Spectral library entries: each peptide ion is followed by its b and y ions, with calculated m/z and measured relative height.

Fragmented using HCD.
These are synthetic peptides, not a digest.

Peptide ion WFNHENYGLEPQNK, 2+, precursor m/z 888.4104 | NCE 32
1515.6652 (rel. 3) b12
1442.6659 (rel. 5) y12
1328.6229 (rel. 8) y11
1290.5538 (rel. 39) b10
1191.5641 (rel. 11) y10
1161.5112 (rel. 14) b9
1062.5215 (rel. 10) y9
1048.4271 (rel. 10) b8
991.4057 (rel. 9) b7
948.4785 (rel. 8) y8
828.3423 (rel. 11) b6
795.3708 (rel. 3) y13(2+)
785.4152 (rel. 13) y7
721.8366 (rel. 9) y12(2+)
714.2994 (rel. 20) b5
664.8151 (rel. 12) y11(2+)
615.3097 (rel. 6) y5
585.2568 (rel. 6) b4
486.2671 (rel. 100) y4
448.1979 (rel. 4) b3
389.2143 (rel. 4) y3
334.1550 (rel. 8) b2
261.1557 (rel. 36) y2
147.1128 (rel. 14) y1

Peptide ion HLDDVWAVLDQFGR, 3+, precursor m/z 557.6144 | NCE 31
936.4574 (rel. 27) b8
905.4839 (rel. 26) y8
837.3890 (rel. 80) b7
834.4468 (rel. 45) y7
766.3519 (rel. 38) b6
735.3784 (rel. 100) y6
720.3513 (rel. 1) b12(2+)
622.2944 (rel. 99) y5
580.2725 (rel. 59) b5
507.2674 (rel. 41) y4
481.2041 (rel. 15) b4
468.7323 (rel. 1) b8(2+)
419.1981 (rel. 13) b7(2+)
417.7271 (rel. 3) y7(2+)
383.6796 (rel. 17) b6(2+)
379.2088 (rel. 14) y3
368.1928 (rel. 7) y6(2+)
366.1772 (rel. 1) b3
251.1503 (rel. 7) b2
232.1404 (rel. 7) y2
175.1190 (rel. 5) y1

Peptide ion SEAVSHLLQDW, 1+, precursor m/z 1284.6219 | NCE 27
1080.5320 (rel. 66) b10
997.5101 (rel. 9) y8
965.5051 (rel. 59) b9
898.4418 (rel. 21) y7
837.4465 (rel. 75) b8
811.4097 (rel. 18) y6
724.3624 (rel. 100) b7
611.2784 (rel. 29) b6